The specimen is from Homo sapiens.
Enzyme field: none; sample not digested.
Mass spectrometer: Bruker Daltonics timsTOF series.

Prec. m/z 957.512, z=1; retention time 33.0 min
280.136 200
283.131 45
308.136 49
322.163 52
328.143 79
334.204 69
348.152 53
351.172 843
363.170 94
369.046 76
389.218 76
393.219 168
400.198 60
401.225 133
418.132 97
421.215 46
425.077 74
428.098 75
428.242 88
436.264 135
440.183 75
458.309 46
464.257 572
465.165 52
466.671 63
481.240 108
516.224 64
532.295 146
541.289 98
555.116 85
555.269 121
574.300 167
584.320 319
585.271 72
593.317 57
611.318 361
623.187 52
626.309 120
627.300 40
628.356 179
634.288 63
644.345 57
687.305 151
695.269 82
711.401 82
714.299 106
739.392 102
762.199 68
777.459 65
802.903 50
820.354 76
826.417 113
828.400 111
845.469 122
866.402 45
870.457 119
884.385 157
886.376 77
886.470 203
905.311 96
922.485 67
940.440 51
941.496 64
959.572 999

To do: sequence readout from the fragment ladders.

The precursor ion at m/z 957.512 carries charge 1+, so its neutral mass is 956.505 Da.

b series from the N-terminal end, starting value H+ (1.007):
b ion 280.136: +279.129 = a gap (residues unknown)
b ion 351.172: +71.036 = A
b ion 464.257: +113.085 = L/I
b ion 611.318: +147.061 = F
b ion 739.392: +128.074 = Q
b ion 826.417: +87.025 = S
From the end of the b ladder to the whole peptide (MH+, less water): 113.08 = L/I

Sequence with mass gaps: <279.129>ALFQSL. Read L as L or I.

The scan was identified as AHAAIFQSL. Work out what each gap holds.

279.129: AHA, 279.133 by calculation
Peptide mass: 956.508 Da (calculated).

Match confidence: almost certain, 99%
Identified fragments:
280.136,b3
351.172,b4
389.218,internal-IFQ
393.219,internal-HAAI
436.264,a5
464.257,b5
593.317,b6-H2O
611.318,b6
739.392,b7
826.417,b8
886.470,y8